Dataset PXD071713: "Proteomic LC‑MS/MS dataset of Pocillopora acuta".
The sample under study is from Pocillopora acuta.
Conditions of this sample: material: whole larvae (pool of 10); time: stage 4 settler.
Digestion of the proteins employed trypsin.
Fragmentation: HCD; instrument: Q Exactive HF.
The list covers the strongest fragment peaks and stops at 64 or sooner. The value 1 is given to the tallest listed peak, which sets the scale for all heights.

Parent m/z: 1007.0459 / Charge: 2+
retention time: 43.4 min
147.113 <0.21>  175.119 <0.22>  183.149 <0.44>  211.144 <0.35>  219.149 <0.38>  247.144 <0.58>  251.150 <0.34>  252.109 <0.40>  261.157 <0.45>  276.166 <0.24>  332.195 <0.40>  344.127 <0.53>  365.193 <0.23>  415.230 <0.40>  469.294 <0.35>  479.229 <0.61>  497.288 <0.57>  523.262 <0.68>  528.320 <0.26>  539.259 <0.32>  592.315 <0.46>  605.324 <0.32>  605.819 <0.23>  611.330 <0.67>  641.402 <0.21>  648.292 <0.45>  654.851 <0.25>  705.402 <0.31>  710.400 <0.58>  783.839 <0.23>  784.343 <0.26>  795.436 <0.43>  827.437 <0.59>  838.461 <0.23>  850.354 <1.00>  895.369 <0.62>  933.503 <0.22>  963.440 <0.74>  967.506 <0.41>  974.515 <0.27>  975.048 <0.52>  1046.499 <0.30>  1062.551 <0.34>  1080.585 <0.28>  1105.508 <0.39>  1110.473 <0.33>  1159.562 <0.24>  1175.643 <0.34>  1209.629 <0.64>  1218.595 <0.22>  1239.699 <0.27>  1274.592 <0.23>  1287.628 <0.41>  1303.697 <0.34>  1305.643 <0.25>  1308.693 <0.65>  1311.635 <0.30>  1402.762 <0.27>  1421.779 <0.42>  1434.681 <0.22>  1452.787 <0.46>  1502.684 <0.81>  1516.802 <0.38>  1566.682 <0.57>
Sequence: FVIHNVQELEVLLM[+15.9949]ANK
Confidence in the match: firm, 99%
Alternative assignments: n/a
Modified residues: oxidation on M14 | Chemical formula: C91H149N23O26S | Error: +0.4 ppm | Explained intensity: 53% | Backbone bonds with an ion: 15 of 16 | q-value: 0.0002 | Precursor neutral mass: 2012.077 Da
Interpreted peaks: y1 147.11, a2 219.15, b2 247.14, IH internal 251.15, HN internal 252.11, y2 261.16, y3 332.20, IHN internal 365.19, y4-CH4SO 415.23, a4 469.29, y4 479.23, b4 497.29, y5 592.32, b10^2+ 605.32, b5 611.33, y6-CH4SO 641.40, b11^2+ 654.85, y6 705.40, b6 710.40, y14-CH4SO^2+ 795.44, y14^2+ 827.44, b7 838.46, y8 933.50, b8 967.51, precursor-CH4SO^2+ 975.05, b9 1080.59, y10 1175.64, b10 1209.63, y11-CH4SO 1239.70, y11 1303.70, b11 1308.69, y12 1402.76, b12 1421.78, y13 1516.80
Likely also present: ASVHQPDC[+57.0215]PLLSFPM[+15.9949]DIMISDNEETR/3 at m/z 1006.79, with y1 175.12, y2 276.17, b5 523.26, y5 648.29, y7 850.35, b8 895.37, y8 963.44, b10 1105.51, b11 1218.60, y13 1566.68